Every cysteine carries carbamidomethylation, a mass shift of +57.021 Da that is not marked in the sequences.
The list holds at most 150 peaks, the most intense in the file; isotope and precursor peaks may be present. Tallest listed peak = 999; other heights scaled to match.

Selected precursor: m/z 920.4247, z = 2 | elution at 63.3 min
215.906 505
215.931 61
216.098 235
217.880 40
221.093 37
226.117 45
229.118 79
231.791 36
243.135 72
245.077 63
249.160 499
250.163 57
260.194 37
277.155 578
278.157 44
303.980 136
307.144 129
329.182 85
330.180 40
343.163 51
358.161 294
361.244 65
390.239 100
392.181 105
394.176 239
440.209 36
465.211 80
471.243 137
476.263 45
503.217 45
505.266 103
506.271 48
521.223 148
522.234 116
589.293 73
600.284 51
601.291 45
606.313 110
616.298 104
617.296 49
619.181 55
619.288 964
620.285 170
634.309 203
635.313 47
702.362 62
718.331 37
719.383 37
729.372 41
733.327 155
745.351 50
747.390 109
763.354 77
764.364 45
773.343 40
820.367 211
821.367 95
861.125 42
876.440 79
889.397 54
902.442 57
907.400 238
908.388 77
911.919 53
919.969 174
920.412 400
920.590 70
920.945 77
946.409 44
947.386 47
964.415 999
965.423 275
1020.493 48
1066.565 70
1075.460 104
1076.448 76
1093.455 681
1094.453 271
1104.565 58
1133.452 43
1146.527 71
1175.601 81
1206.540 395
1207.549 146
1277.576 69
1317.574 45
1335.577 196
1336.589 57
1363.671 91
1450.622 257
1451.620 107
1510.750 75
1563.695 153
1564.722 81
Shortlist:
  LYLDELEGSSNPGASCK: 99%
Modifications: only the fixed ones; Calculated monoisotopic mass: 1838.8356 Da; Error: -0.4 ppm; Explained intensity: 74%; Backbone bonds with an ion: 14 of 16; Protein match: Golgi-associated PDZ and coiled-coil motif-containing protein (GOPC, A0AAA9SHT3); Organism: Bos taurus; Order taken from the database: L1-Y2, C16-K17
Explained peaks: {"216.10": "int. GAS", "226.12": "int. PGA", "229.12": "int. LD", "243.14": "int. EL", "245.08": "int. DE", "249.16": "a2", "250.16": "a2 13C", "277.16": "b2", "278.16": "b2 13C", "307.14": "y2", "358.16": "int. LDE", "390.24": "b3", "392.18": "int. YLD", "394.18": "y3", "465.21": "y4", "471.24": "int. LDEL", "505.27": "b4", "506.27": "b4 13C", "521.22": "int. YLDE", "522.23": "y5", "606.31": "a5", "616.30": "b5-H2O", "617.30": "b5-H2O 13C", "619.29": "y6", "620.29": "y6 13C", "634.31": "b5", "635.31": "b5 13C", "729.37": "b6-H2O", "733.33": "y7", "747.39": "b6", "773.34": "y15-H2O++", "820.37": "y8", "821.37": "y8 13C", "876.44": "b7", "907.40": "y9", "911.92": "precursor-NH3++", "946.41": "y10-H2O", "947.39": "y10-NH3", "964.42": "y10", "965.42": "y10 13C", "1020.49": "b9", "1075.46": "y11-H2O", "1093.46": "y11", "1094.45": "y11 13C", "1206.54": "y12", "1207.55": "y12 13C", "1317.57": "y13-H2O", "1335.58": "y13", "1336.59": "y13 13C", "1450.62": "y14", "1451.62": "y14 13C", "1563.70": "y15"}

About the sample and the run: Derived from Bos taurus. The digest was prepared with trypsin. Instrument: Q Exactive, HCD.